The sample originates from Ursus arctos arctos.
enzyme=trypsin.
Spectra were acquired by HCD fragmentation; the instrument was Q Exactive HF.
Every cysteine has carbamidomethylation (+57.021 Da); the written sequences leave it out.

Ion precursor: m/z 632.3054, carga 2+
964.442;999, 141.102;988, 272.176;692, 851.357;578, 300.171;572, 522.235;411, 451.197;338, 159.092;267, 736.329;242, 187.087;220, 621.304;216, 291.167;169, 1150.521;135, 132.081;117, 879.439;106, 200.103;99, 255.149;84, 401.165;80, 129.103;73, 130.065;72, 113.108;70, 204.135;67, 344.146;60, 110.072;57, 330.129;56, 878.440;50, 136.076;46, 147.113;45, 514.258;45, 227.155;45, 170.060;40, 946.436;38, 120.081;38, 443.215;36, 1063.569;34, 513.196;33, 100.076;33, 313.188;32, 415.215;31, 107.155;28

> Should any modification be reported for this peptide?
No, none to report.

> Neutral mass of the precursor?
Neutral mass: 1262.596 Da; formula: (m/z − 1.00728) × 2.

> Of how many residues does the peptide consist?
11 residues in total.

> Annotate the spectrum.
147.113 y1 +K | 204.135 y2 +G | 291.167 y3 +S | 451.197 y4 +C | 522.235 y5 +A | 621.304 y6 +V | 736.329 y7 +D | 851.357 y8 +D | 964.442 y9 +L | 1150.521 y10 +W | 300.171 b2 +IW | 129.103 y1-18 | 946.436 y9-18 | 272.176 a2 | 330.129 DDV internal | 344.146 LDD internal | 401.165 DDVA internal | 443.215 LDDV internal | 159.092 Imm-W

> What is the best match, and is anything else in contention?
IWLDDVACSGK
Conf.: 99%

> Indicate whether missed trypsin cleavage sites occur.
No.

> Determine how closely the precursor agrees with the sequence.
The calculated value is m/z 632.3055, and the resulting error is -0.2 ppm.

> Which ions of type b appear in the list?
b2.

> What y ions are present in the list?
y1, y2, y3, y4, y5, y6, y7, y8, y9 and y10.